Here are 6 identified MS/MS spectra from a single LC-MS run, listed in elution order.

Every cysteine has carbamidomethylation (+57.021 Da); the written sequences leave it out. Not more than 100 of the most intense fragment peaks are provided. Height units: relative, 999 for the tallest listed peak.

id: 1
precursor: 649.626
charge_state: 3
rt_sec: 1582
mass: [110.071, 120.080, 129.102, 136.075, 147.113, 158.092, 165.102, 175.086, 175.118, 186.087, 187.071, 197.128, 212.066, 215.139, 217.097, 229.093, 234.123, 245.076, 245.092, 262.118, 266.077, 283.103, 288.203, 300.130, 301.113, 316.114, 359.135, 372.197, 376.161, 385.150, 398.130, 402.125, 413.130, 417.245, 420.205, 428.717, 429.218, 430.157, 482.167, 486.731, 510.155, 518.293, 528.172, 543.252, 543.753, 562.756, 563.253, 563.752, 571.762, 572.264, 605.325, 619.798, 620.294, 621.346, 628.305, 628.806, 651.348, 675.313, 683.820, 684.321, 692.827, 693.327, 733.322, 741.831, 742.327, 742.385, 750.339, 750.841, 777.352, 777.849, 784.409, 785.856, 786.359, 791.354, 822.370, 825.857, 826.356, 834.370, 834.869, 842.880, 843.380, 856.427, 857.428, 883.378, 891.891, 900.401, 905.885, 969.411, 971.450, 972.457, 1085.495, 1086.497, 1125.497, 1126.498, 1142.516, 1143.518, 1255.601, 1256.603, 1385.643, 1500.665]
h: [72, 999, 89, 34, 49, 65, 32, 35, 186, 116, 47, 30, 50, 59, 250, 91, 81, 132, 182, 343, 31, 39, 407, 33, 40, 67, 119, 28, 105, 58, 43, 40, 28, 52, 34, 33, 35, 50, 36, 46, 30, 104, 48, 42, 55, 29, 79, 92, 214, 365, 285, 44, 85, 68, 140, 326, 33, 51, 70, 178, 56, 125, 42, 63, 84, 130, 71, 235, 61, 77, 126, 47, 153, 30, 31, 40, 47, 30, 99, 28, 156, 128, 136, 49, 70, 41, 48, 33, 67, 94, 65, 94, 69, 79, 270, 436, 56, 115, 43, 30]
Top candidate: FNNADELGNDNHSTEIR via the M+1 peak
Confidence: strong, 90%
Close rivals: none in contention
Stretches of unproven order: F1-N2
Assigned peaks:
| m/z | ion |
|---|---|
| 110.071 | imm H |
| 120.080 | imm F |
| 158.092 | y1-17 |
| 175.118 | y1 |
| 186.087 | int. NA |
| 187.071 | int. AD |
| 229.093 | int. NN |
| 234.123 | a2 |
| 245.076 | int. DE |
| 245.092 | b2-17 |
| 262.118 | b2 |
| 288.203 | y2 |
| 300.130 | int. NNA |
| 301.113 | int. NAD |
| 316.114 | int. ADE |
| 359.135 | b3-17 |
| 376.161 | b3 |
| 417.245 | y3 |
| 420.205 | y7-17^2 |
| 428.717 | y7^2 |
| 429.218 | y7^2 13C |
| 430.157 | int. NADE |
| 518.293 | y4 |
| 543.252 | y9^2 |
| 543.753 | y9^2 13C |
| 562.756 | y10-18^2 |
| 563.253 | y10-17^2 |
| 563.752 | y10-17^2 13C |
| 571.762 | y10^2 |
| 572.264 | y10^2 13C |
| 605.325 | y5 |
| 628.305 | y11^2 |
| 628.806 | y11^2 13C |
| 683.820 | y12-18^2 |
| 684.321 | y12-18^2 13C |
| 692.827 | y12^2 |
| 693.327 | y12^2 13C |
| 741.831 | y13-17^2 |
| 742.327 | y13-17^2 13C |
| 742.385 | y6 |
| 750.339 | y13^2 |
| 750.841 | y13^2 13C |
| 777.352 | y14-17^2 |
| 777.849 | y14-17^2 13C |
| 785.856 | y14^2 |
| 786.359 | y14^2 13C |
| 834.370 | y15-17^2 |
| 834.869 | y15-17^2 13C |
| 842.880 | y15^2 |
| 843.380 | y15^2 13C |
| 856.427 | y7 |
| 857.428 | y7 13C |
| 971.450 | y8 |
| 972.457 | y8 13C |
| 1085.495 | y9 |
| 1086.497 | y9 13C |
| 1125.497 | y10-17 |
| 1126.498 | y10-17 13C |
| 1142.516 | y10 |
| 1143.518 | y10 13C |
| 1255.601 | y11 |
| 1256.603 | y11 13C |

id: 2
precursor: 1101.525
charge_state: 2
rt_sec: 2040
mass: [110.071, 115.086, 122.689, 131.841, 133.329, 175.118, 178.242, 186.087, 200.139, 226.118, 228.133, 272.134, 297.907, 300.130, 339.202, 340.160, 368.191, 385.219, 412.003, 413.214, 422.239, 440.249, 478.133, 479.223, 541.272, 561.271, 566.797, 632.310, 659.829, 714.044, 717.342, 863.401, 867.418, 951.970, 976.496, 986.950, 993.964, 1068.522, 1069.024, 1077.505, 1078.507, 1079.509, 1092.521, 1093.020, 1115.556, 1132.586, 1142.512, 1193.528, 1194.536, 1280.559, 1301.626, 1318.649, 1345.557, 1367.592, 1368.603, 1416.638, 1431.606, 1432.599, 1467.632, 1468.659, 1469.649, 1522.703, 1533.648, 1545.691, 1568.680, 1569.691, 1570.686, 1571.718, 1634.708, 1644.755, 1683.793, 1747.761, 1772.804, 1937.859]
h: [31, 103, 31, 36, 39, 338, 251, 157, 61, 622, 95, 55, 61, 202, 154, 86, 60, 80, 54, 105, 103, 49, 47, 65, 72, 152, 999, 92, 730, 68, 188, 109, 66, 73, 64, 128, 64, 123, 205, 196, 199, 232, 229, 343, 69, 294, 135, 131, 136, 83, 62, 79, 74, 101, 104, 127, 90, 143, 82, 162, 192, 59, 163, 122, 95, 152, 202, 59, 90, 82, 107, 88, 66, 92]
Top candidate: ANNIQVEDADIRESAAQMAR
Confidence: strong, 90%
Close rivals: none in contention
Stretches of unproven order: A1-N2, V6-E7, A9-D10, I11-R12, E13-A19
Assigned peaks:
| m/z | ion |
|---|---|
| 175.118 | y1 |
| 186.087 | b2 |
| 200.139 | int. NI-28 |
| 228.133 | int. NI |
| 272.134 | a3 |
| 300.130 | b3 |
| 385.219 | a4 |
| 413.214 | b4 |
| 541.272 | b5 |
| 566.797 | y10^2 |
| 659.829 | y12^2 |
| 717.342 | y13^2 |
| 863.401 | y8 |
| 951.970 | y17^2 |
| 1092.521 | parent-18^2 |
| 1093.020 | parent-17^2 |
| 1115.556 | y10-17 |
| 1132.586 | y10 |
| 1301.626 | y12-17 |
| 1318.649 | y12 |
| 1416.638 | y13-17 |
| 1545.691 | y14-17 |
| 1644.755 | y15-17 |
| 1772.804 | y16-17 |

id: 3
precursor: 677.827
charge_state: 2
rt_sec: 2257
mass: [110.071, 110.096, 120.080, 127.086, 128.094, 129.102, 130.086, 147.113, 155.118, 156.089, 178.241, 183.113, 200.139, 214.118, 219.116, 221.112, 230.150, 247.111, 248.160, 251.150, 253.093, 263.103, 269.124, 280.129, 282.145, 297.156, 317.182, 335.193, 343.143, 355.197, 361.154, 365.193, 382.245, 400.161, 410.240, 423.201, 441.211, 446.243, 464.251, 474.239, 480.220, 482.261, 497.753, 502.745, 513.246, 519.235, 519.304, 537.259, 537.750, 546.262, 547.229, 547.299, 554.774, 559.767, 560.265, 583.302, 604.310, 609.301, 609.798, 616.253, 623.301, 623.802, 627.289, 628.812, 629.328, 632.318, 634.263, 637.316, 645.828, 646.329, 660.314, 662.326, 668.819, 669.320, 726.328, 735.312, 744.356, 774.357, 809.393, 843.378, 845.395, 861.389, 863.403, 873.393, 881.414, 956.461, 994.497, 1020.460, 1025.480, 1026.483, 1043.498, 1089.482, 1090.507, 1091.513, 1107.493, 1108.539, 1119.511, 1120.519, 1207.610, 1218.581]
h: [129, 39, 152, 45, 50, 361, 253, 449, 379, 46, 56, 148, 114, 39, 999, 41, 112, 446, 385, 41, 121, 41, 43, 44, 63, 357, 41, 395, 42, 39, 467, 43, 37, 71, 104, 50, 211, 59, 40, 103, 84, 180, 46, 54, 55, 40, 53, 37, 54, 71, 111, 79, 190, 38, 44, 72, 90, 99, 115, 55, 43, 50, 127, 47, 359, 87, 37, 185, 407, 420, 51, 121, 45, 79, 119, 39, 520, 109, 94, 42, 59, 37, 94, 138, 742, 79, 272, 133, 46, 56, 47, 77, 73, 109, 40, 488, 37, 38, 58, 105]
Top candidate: M[+15.9949]VNLHDFFSTK
Confidence: very strong, 99%
Close rivals: none in contention
Stretches of unproven order: none
Assigned peaks:
| m/z | ion |
|---|---|
| 110.071 | imm H |
| 120.080 | imm F |
| 129.102 | y1-18 |
| 130.086 | y1-17 |
| 147.113 | y1 |
| 183.113 | b2-64 |
| 214.118 | int. VN |
| 219.116 | a2 |
| 230.150 | y2-18 |
| 247.111 | b2 |
| 248.160 | y2 |
| 251.150 | int. LH |
| 253.093 | int. HD |
| 263.103 | int. DF |
| 297.156 | b3-64 |
| 317.182 | y3-18 |
| 335.193 | y3 |
| 343.143 | b3-18 |
| 361.154 | b3 |
| 365.193 | int. NLH |
| 400.161 | int. HDF |
| 410.240 | b4-64 |
| 441.211 | y7^2 |
| 446.243 | a4 |
| 464.251 | y4-18 |
| 474.239 | b4 |
| 480.220 | int. NLHD |
| 482.261 | y4 |
| 497.753 | y8^2 |
| 513.246 | int. LHDF |
| 546.262 | y9-17^2 |
| 547.229 | int. HDFF |
| 547.299 | b5-64 |
| 554.774 | y9^2 |
| 604.310 | y10^2 |
| 629.328 | y5 |
| 645.828 | parent-64^2 |
| 646.329 | parent-64^2 13C |
| 662.326 | b6-64 |
| 668.819 | parent-18^2 |
| 669.320 | parent-17^2 |
| 726.328 | b6 |
| 744.356 | y6 |
| 809.393 | b7-64 |
| 845.395 | a7 |
| 863.403 | y7-18 |
| 873.393 | b7 |
| 881.414 | y7 |
| 956.461 | b8-64 |
| 994.497 | y8 |
| 1020.460 | b8 |
| 1043.498 | b9-64 |
| 1089.482 | b9-18 |
| 1091.513 | y9-17 |
| 1107.493 | b9 |
| 1108.539 | y9 |
| 1207.610 | y10 |

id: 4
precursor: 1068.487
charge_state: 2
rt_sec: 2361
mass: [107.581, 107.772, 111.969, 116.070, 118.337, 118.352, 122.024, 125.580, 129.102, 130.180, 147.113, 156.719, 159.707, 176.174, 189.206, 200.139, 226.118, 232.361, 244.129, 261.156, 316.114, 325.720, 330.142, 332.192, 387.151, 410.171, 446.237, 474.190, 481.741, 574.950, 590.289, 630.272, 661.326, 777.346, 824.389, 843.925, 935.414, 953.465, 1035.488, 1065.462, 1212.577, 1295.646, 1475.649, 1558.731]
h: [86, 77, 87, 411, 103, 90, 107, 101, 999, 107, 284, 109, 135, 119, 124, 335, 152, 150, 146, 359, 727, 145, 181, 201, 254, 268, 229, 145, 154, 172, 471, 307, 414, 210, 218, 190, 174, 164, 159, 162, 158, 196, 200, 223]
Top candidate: DGETKDFFLMQYAGSNANK
Confidence: strong, 90%
Close rivals: none in contention
Stretches of unproven order: D1-Q11, G14-S15
Assigned peaks:
| m/z | ion |
|---|---|
| 129.102 | y1-18 |
| 147.113 | y1 |
| 244.129 | y2-17 |
| 261.156 | y2 |
| 330.142 | int. AGSN |
| 332.192 | y3 |
| 410.171 | int. DFF |
| 446.237 | y4 |
| 590.289 | y6 |
| 661.326 | y7 |
| 824.389 | y8 |
| 935.414 | y9-17 |
| 1475.649 | b12 |

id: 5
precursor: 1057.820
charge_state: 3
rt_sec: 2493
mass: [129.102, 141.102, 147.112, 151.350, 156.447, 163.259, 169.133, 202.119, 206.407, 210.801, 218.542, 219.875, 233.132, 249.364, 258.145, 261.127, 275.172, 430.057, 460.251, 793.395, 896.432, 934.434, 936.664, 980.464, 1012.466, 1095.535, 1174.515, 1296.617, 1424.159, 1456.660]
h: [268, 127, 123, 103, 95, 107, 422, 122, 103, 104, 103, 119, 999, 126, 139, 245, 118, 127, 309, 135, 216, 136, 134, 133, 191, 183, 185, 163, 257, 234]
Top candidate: M[+15.9949]IGDM[+15.9949]SSDIFSRPVDVSKYDCIYGGAQK
Confidence: strong, 90%
Close rivals: none in contention
Stretches of unproven order: M1-I2, G3-M5, S6-I9, F10-K18, Y19-D20, C21-Y23, G25-A26
Assigned peaks:
| m/z | ion |
|---|---|
| 129.102 | y1-18 |
| 147.112 | y1 |
| 202.119 | y4^2 |
| 233.132 | a2 |
| 258.145 | y2-17 |
| 261.127 | b2 |
| 275.172 | y2 |
| 460.251 | y5 |
| 896.432 | y8 |
| 1095.535 | y19^2 |
| 1174.515 | y10 |
| 1296.617 | y23^2 |

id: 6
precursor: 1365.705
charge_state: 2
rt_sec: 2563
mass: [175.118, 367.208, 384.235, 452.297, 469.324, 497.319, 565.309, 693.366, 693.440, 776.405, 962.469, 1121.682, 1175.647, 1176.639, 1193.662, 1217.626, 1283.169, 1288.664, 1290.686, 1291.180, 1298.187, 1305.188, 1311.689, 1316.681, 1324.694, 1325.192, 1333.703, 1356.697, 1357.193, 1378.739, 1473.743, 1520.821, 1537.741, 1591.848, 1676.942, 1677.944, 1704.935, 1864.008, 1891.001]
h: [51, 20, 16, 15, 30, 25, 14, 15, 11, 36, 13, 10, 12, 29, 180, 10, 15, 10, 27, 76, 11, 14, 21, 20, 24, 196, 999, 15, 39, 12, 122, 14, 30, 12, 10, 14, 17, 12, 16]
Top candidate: RLNIPVGLTNDANAAAIGEM[+15.9949]QYGVAR
Confidence: strong, 90%
Close rivals: none in contention
Stretches of unproven order: R1-N3, P5-V6, G7-D11, A12-N13, G18-E19, Y22-A25
Assigned peaks:
| m/z | ion |
|---|---|
| 175.118 | y1 |
| 367.208 | b3-17 |
| 384.235 | b3 |
| 469.324 | a4 |
| 497.319 | b4 |
| 565.309 | y5 |
| 693.366 | y6 |
| 693.440 | b6 |
| 776.405 | y7-64 |
| 962.469 | y9-64 |
| 1175.647 | b11-18 |
| 1176.639 | b11-17 |
| 1193.662 | b11 |
| 1217.626 | y12-64 |
| 1288.664 | y13-64 |
| 1333.703 | parent-64^2 |
| 1356.697 | parent-18^2 |
| 1357.193 | parent-17^2 |
| 1378.739 | b13 |
| 1473.743 | y15-64 |
| 1520.821 | b15 |
| 1537.741 | y15 |
| 1591.848 | b16 |
| 1676.942 | a17 |
| 1677.944 | a17 13C |
| 1704.935 | b17 |
| 1891.001 | b19 |

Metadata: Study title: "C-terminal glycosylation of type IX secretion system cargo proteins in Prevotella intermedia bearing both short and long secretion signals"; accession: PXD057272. The analysed material came from Prevotella intermedia ATCC 25611 = DSM 20706. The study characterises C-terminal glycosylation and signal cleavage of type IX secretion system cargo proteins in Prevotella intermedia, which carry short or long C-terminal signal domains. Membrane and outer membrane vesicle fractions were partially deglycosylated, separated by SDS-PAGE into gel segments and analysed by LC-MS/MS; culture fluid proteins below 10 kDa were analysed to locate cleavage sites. Protease: trypsin. What were the spectra measured on? Orbitrap Fusion Lumos.